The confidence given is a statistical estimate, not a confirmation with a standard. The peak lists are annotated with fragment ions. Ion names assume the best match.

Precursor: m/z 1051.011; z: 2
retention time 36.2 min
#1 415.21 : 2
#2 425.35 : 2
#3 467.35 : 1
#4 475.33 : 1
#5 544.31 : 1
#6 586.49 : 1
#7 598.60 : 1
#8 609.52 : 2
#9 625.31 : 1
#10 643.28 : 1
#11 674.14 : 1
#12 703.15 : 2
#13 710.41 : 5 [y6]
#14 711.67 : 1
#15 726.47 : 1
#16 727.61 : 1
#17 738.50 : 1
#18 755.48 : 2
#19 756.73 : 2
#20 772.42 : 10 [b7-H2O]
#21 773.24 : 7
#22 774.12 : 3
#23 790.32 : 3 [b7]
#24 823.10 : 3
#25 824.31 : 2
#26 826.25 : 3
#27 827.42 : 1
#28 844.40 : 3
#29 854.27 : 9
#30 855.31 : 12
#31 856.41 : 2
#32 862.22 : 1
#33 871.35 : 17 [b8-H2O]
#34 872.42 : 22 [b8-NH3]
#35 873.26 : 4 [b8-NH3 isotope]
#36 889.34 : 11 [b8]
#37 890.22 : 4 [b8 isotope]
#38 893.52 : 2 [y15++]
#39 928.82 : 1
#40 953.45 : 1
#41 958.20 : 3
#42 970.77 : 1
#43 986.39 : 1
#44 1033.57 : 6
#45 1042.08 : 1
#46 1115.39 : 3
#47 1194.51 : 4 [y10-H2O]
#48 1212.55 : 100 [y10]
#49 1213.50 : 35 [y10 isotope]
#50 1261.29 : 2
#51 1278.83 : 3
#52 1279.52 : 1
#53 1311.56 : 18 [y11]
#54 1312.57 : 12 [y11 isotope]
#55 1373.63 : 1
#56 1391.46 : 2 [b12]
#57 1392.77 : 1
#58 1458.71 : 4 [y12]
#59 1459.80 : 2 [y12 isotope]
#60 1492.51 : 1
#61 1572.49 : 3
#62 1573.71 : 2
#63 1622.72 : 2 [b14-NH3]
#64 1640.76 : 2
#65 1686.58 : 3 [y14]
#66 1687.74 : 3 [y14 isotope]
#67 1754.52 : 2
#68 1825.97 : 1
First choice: SVEVNNFVPEYLTFDAEK (99%)
Modifications: none | Molecular formula: C96H141N21O32 | Monoisotopic mass: 2100.0052 Da | Explained intensity: 70% | Bond coverage: 6 of 17 | Taxon: Bacillus subtilis | Stretches of unproven order: S1-E3, P9-L12, T13-K18

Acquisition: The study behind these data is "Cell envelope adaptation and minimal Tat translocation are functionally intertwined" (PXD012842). The sample was obtained from Bacillus subtilis subsp. subtilis. Proteolysis was carried out with trypsin. Instrument: LTQ Orbitrap (fragmentation by CID). MS2 resolution: low (0.5 m/z tolerance).